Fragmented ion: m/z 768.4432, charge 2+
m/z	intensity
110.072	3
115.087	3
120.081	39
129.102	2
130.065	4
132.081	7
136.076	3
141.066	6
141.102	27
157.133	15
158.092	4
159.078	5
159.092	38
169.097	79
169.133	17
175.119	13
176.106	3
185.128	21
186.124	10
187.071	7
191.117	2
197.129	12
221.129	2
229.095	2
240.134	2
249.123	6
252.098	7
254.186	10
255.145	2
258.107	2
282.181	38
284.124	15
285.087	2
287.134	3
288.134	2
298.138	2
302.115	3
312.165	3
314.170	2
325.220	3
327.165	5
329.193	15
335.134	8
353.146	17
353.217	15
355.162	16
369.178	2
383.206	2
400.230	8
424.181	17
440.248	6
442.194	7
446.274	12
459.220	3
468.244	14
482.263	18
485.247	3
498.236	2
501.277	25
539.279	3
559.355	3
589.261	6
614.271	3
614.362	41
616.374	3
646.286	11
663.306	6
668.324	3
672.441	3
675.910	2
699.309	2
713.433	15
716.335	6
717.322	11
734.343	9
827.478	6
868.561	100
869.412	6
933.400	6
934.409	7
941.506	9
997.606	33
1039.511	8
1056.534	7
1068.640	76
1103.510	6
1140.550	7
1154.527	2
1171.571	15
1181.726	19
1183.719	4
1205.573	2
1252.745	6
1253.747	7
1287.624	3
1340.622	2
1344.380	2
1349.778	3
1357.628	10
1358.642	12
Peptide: GEPAIAEPVLLGITR
How sure: very high, 99%
Modified residues: none; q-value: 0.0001; Neutral mass: 1534.872 Da; Residues the ladder does not order: G1-E2, P8-V9, G12-T14
Ion assignments: 158.09 = y1-NH3, 159.08 = a2, 175.12 = y1, 187.07 = b2, 282.18 = internal PAI, 284.12 = b3, 298.14 = internal EPA, 314.17 = internal IAE, 327.17 = a4, 353.22 = internal PAIA, 355.16 = b4, 440.25 = a5, 446.27 = y4, 468.24 = b5, 482.26 = internal PAIAE, 539.28 = b6, 559.36 = y5, 668.32 = b7, 672.44 = y6, 868.56 = y8, 997.61 = y9, 1068.64 = y10, 1181.73 = y11

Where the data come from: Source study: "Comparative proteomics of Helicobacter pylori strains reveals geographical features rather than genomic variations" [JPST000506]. The sample: organism: Helicobacter pylori. Digestion: trypsin.